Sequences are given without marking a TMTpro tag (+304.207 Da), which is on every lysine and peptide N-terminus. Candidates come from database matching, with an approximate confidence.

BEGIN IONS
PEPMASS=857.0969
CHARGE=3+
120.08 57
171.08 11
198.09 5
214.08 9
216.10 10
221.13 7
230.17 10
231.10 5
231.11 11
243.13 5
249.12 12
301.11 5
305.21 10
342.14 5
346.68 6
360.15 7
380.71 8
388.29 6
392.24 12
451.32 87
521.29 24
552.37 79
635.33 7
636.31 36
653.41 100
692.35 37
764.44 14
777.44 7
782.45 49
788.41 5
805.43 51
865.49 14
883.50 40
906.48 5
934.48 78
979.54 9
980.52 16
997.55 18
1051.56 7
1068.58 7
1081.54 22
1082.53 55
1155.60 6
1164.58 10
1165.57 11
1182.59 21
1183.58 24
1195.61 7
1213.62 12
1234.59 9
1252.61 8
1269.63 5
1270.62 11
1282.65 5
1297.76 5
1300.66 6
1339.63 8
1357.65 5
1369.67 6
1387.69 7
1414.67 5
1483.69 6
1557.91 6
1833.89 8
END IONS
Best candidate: no confident match
Precursor neutral mass: 2568.269 Da

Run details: The sample comes from Mus musculus. Experimental condition: strain: C57BL/6J; genotype: wild type; mixed in run: ages 6, 15, 24 and 30 months. The peptides come from proteins digested with trypsin. Recorded on Orbitrap Fusion Lumos.